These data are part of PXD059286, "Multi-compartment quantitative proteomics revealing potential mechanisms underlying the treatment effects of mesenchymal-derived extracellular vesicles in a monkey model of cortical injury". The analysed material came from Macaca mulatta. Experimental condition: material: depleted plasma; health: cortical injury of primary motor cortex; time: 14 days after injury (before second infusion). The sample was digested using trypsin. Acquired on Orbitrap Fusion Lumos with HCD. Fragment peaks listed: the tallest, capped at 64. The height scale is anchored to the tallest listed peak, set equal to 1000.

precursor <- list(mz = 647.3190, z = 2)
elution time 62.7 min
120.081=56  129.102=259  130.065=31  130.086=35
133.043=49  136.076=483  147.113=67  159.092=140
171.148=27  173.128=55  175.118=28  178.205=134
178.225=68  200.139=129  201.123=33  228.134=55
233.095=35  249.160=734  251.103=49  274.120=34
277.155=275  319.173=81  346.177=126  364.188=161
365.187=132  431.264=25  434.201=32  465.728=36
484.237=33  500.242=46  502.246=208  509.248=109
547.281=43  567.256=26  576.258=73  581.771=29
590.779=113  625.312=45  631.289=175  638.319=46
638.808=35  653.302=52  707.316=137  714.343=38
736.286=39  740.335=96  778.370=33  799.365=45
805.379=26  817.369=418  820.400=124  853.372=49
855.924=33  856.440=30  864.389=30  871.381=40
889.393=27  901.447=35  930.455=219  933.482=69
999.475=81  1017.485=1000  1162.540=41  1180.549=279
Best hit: IYSLWEHSMK [almost certain, 99%]
Mods: none | Mass error: +0.9 ppm | Share of listed intensity explained: 75% | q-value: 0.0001 | Residues the ladder does not order: S8-M9
Fragment assignments: y1 = 147.113 | y3 = 365.187 | y4 = 502.246 | y5 = 631.289 | y6 = 817.369 | y7 = 930.455 | y7(2+) = 465.728 | y8 = 1017.485 | y8(2+) = 509.248 | y9 = 1180.549 | y9(2+) = 590.779 | b2 = 277.155 | b3 = 364.188 | y1-H2O = 129.102 | y1-NH3 = 130.086 | y4-H2O = 484.237 | y6-H2O = 799.365 | y8-H2O = 999.475 | y8-H2O(2+) = 500.242 | y9-H2O = 1162.540 | y9-H2O(2+) = 581.771 | b3-H2O = 346.177 | a2 = 249.160 | p-H2O(2+) = 638.319 | p-NH3(2+) = 638.808 | int SL-CO = 173.128 | int SL = 201.123 | int YS-H2O = 233.095 | int YS = 251.103 | imm. Y = 136.076 | imm. W = 159.092